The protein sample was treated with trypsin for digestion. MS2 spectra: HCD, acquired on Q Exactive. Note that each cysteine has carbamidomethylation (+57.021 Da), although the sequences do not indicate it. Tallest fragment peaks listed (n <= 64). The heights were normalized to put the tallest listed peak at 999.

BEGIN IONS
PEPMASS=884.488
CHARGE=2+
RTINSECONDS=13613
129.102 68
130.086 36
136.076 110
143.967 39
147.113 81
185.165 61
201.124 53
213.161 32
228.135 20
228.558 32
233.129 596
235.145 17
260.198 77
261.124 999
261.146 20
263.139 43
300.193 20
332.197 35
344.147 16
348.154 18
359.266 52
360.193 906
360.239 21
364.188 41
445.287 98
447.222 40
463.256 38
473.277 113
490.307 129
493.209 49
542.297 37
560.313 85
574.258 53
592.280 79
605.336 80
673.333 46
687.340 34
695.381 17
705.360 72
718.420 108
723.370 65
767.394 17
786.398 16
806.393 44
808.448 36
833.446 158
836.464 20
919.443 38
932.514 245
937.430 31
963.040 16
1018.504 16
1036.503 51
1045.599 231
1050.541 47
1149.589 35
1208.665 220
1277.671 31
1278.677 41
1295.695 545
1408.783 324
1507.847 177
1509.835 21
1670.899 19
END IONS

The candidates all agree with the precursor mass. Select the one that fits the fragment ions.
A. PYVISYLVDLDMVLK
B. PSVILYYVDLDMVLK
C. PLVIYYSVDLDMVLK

A (PYVISYLVDLDMVLK). For the b and y ions, the match counts are 21 for A, 12 for B and 13 for C.

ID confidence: very high, 99%
Interpreted peaks: b2 = 261.124; b3 = 360.193; a2 = 233.129; y11 = 1295.695; y12 = 1408.783; y8 = 932.514; y9 = 1045.599; y10 = 1208.665; y13 = 1507.847; y7 = 833.446; y4 = 490.307; b4 = 473.277; imm(Y) = 136.076; y6 = 718.420; b5 = 560.313; y1 = 147.113; y5 = 605.336; y2 = 260.198; b6-H2O = 705.360; y1-H2O = 129.102; b6 = 723.370; int(VI-CO) = 185.165; int(IS) = 201.124; y3 = 359.266; int(YV) = 263.139; int(ISY) = 364.188; b11 = 1278.677; int(YVIS) = 463.256; b5-H2O = 542.297; y1-NH3 = 130.086; a3 = 332.197; int(VI) = 213.161; y11-H2O = 1277.671; b7 = 836.464; int(VIS) = 300.193; y14 = 1670.899; int(YV-CO) = 235.145; a6 = 695.381; int(DLD) = 344.147